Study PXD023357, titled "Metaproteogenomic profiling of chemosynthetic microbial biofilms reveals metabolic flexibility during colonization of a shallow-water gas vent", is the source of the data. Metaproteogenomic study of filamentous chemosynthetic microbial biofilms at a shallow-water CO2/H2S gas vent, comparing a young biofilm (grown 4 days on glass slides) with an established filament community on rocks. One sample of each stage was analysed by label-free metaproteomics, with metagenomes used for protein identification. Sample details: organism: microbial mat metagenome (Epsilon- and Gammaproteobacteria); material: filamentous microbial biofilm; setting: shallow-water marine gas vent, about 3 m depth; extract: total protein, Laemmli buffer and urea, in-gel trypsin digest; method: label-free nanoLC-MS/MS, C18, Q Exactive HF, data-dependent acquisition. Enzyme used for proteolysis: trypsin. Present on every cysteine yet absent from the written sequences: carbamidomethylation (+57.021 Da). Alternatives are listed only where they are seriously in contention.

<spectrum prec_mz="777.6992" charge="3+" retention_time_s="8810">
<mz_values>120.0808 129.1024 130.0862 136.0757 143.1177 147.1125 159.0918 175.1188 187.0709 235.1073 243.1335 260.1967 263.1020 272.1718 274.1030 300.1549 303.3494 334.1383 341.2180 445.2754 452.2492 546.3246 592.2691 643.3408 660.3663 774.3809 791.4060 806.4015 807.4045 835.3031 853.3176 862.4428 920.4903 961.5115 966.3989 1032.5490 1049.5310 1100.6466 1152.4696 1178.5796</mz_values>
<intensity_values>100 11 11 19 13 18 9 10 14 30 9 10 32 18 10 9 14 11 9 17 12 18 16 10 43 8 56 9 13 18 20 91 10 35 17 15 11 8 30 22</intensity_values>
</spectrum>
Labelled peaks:
147.1125 y1
260.1967 y2
445.2754 y4
546.3246 y5
660.3663 y6
791.4060 y7
862.4428 y8
961.5115 y9
1032.5490 y10
274.1030 b3
853.3176 b8
966.3989 b9
1152.4696 b11
129.1024 y1-H2O
130.0862 y1-NH3
643.3408 y6-NH3
774.3809 y7-NH3
835.3031 b8-H2O
187.0709 internal GE
235.1073 internal DF-CO
263.1020 internal DF
300.1549 internal IAD
334.1383 internal ADF
120.0808 F immonium
Match: SGESEDTFIADFAVAMNTGQIK
Match confidence: high, 99%
Explained intensity: 76%; Cleavages seen: 13 of 21